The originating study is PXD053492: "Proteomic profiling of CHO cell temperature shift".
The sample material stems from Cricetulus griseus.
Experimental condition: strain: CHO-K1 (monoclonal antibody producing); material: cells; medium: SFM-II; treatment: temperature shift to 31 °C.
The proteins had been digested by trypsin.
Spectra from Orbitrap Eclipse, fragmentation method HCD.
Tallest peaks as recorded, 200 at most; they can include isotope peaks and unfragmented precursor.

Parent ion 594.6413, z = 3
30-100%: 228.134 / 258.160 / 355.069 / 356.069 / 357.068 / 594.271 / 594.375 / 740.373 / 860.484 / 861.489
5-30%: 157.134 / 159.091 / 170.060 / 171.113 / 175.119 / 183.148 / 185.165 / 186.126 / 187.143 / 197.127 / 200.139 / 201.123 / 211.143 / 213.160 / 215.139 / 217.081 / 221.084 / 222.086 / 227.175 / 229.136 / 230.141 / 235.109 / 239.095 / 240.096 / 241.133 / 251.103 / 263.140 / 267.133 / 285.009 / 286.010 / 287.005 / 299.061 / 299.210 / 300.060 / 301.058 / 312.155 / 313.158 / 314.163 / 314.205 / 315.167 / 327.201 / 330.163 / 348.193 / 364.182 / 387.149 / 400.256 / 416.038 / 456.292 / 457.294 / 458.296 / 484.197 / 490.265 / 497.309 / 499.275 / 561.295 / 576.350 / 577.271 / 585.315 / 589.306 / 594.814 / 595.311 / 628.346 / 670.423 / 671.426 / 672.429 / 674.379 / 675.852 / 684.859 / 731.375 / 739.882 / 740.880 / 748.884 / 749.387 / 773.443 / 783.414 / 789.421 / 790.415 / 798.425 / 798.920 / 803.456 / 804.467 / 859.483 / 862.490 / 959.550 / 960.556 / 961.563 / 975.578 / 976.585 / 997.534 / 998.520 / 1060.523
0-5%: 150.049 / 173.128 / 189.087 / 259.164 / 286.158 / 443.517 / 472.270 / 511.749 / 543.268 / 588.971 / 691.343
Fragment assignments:
| m/z | ion |
|---|---|
| 159.091 | immonium W |
| 175.119 | y1 |
| 258.160 | a2 |
| 259.164 | a2 isotope |
| 286.158 | b2 |
| 312.155 | int LSE-H2O |
| 313.158 | int LSE-H2O isotope |
| 330.163 | int LSE |
| 387.149 | int QEE |
| 490.265 | y9-H2O^2 |
| 499.275 | y9^2 |
| 561.295 | y5 |
| 588.971 | precursor-NH3^3 |
| 589.306 | precursor-NH3^3 isotope |
| 674.379 | y6 |
| 675.852 | y12-H2O^2 |
| 684.859 | y12^2 |
| 731.375 | b13-NH3^2 |
| 739.882 | b13^2 |
| 740.373 | y13-NH3^2 |
| 740.880 | y13-NH3^2 isotope |
| 748.884 | y13^2 |
| 749.387 | y13^2 isotope |
| 773.443 | y7 |
| 789.421 | y14-H2O^2 |
| 798.425 | y14^2 |
| 798.920 | y14^2 isotope |
| 860.484 | y8 |
| 997.534 | y9 |
Candidate: WVQEELHSVLGLSER
P(correct): 0.99
Modified residues: none; Molecular formula: C79H124N22O25; Calculated monoisotopic mass: 1780.9108 Da; Precursor mass error: -4.9 ppm; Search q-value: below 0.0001; Residues whose order the peaks leave open: E4-L6, G11-S13